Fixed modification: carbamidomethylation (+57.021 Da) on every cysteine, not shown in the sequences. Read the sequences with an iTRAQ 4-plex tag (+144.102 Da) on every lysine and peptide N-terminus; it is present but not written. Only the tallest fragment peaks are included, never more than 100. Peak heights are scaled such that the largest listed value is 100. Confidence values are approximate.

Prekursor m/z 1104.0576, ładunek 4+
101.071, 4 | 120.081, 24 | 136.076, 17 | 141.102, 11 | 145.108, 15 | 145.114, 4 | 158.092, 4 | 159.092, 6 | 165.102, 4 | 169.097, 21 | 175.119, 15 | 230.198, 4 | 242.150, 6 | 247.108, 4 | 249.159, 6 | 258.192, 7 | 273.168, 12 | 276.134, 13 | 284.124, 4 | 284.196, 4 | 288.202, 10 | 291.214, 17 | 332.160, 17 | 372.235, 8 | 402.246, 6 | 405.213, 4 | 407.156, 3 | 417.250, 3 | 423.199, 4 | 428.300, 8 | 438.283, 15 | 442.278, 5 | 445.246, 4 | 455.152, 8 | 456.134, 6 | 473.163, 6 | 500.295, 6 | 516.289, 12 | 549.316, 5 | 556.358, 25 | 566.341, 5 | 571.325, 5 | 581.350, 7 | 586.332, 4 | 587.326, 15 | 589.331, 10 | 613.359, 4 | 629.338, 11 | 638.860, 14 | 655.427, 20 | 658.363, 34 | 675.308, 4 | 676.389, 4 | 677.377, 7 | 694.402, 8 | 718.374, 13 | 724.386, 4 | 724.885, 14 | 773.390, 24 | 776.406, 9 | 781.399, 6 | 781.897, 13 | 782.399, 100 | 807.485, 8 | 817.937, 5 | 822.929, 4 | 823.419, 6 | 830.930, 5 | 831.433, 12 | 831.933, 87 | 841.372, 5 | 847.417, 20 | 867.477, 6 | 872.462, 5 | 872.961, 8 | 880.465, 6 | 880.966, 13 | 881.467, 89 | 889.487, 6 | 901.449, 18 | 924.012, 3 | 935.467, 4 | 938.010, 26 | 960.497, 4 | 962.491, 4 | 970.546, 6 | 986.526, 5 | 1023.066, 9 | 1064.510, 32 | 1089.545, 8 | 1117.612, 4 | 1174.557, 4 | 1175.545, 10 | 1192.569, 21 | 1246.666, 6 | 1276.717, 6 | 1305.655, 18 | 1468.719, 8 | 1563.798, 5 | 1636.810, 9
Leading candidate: QVQEFLKDGDDVVIIGLFQGDGDPAYLQYQDAANNLR
Reliability: 99%
Close rivals: nothing close
Mods: only the fixed ones
Formula: C191[13C]6H302N50[15N]2O63
Calculated mass: 4412.2168 Da
Precursor mass error: -3.5 ppm
Bonds covered: 27 of 36
Species: Mus musculus
Identified fragments: 101.071 is imm. Q | 120.081 is imm. F | 136.076 is imm. Y | 141.102 is int PA-CO | 145.108 is tag ion | 158.092 is y1-NH3+ | 169.097 is int PA | 175.119 is y1+ | 242.150 is int LQ | 273.168 is b1+ | 276.134 is int FQ | 284.124 is int DPA | 284.196 is int IIG | 288.202 is y2+ | 332.160 is int PAY | 372.235 is b2+ | 402.246 is y3+ | 405.213 is int YLQ | 407.156 is int YQD | 445.246 is int PAYL | 500.295 is b3+ | 516.289 is y4+ | 581.350 is b7++ | 587.326 is y5+ | 629.338 is b4+ | 638.860 is b8++ | 658.363 is y6+ | 724.885 is b10++ | 773.390 is y7+ | 776.406 is b5+ | 782.399 is b11++ | 822.929 is b12-H2O++ | 823.419 is b12-NH3++ | 831.933 is b12++ | 872.462 is b6-NH3+ | 872.961 is b13-NH3++ | 881.467 is b13++ | 889.487 is b6+ | 901.449 is y8+ | 938.010 is b14++ | 1023.066 is b16++ | 1064.510 is y9+ | 1174.557 is y10-H2O+ | 1175.545 is y10-NH3+ | 1192.569 is y10+ | 1276.717 is b8+ | 1305.655 is y11+ | 1468.719 is y12+ | 1563.798 is b11+ | 1636.810 is y14+

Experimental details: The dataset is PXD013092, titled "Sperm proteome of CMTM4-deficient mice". Organism(s): Mus musculus. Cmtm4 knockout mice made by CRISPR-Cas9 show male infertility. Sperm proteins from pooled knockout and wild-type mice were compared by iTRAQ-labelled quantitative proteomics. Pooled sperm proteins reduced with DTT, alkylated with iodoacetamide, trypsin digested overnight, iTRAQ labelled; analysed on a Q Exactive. Sample details: material: sperm; itraq mix: Cmtm4 knockout and wild type. Proteins were digested with trypsin. The instrument in this experiment was Q Exactive.